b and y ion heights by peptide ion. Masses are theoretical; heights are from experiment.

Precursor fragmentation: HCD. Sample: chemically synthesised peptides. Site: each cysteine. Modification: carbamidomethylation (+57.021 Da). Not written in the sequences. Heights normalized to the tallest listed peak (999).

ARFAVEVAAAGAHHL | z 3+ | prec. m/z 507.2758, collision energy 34
132.102 90 y1+
267.643 50 y5++
269.161 310 y2+
273.163 10 b5++
303.161 110 y6++
337.685 80 b6++
338.680 50 y7++
374.198 30 y8++
387.219 90 b7++
406.220 150 y3+
422.737 50 b8++
446.251 110 b4+
458.256 10 b9++
477.257 40 y4+
534.278 300 y5+
545.319 180 b5+
557.804 10 b12++
605.315 320 y6+
674.362 999 b6+
676.353 290 y7+
747.390 170 y8+
773.430 360 b7+
844.468 190 b8+
846.458 40 y9+
915.505 70 b9+
986.542 10 b10+

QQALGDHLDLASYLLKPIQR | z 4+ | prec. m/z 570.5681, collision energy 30
175.119 71 y1+
257.124 43 b2+
257.161 71 y4++
321.208 86 y5++
375.680 29 b7++
377.750 43 y6++
416.262 29 y3+
434.292 43 y7++
513.314 999 y4+
515.824 57 y8++
556.326 243 y14+++
559.340 86 y9++
594.668 71 y15+++
594.859 114 y10++
613.676 899 y16+++
641.409 285 y5+
651.370 528 y17+++
675.049 671 y18+++
708.914 371 y12++
754.493 228 y6+
765.456 200 y13++
833.986 43 y14++
867.577 71 y7+
920.010 43 y16++

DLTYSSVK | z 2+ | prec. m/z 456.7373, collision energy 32
147.113 669 y1+
229.118 360 b2+
246.181 160 y2+
330.166 50 b3+
333.213 160 y3+
420.245 420 y4+
583.309 440 y5+
684.356 999 y6+